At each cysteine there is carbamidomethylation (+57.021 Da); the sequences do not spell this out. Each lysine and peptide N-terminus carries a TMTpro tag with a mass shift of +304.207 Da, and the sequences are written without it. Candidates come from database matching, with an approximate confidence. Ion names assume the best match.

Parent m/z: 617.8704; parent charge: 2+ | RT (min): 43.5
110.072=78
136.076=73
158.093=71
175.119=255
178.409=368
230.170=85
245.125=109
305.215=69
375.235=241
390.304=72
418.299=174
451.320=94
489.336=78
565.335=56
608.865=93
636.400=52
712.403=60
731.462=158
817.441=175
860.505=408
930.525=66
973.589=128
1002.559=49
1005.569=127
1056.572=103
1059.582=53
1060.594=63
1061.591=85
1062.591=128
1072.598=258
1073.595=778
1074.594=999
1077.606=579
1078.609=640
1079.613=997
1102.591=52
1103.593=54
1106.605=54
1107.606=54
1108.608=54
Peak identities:
y1 +R 175.12
y3 +LS 375.24
y7 817.44
b1 +L 418.30
b2 +A 489.34
b4 +EL 731.46
b5 +E 860.51
b6 +L 973.59
y1-NH3 158.09
y2-NH3 245.13
a1 390.30
p-H2O++ 608.87
tag ion 305.22
Rank 1: LAELELSR, secure
Modifications: only the fixed ones; Cleavages seen: 6 of 7; Source protein: Centrosome-associated protein 350 (CEP350, Q5VT06); Protein positions: 2854-2861; Species: Homo sapiens; Observed mass: 1233.726 Da; Order taken from the database: E3-L4

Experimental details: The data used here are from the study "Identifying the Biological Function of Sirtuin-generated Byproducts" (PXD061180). Source species: Homo sapiens. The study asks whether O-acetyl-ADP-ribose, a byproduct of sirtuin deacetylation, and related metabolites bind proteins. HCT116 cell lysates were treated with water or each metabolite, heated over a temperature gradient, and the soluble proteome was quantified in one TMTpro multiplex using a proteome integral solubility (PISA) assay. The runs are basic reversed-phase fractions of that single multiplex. Enzyme used for proteolysis: trypsin. Mass spectrometer Orbitrap Fusion Lumos, fragmentation HCD.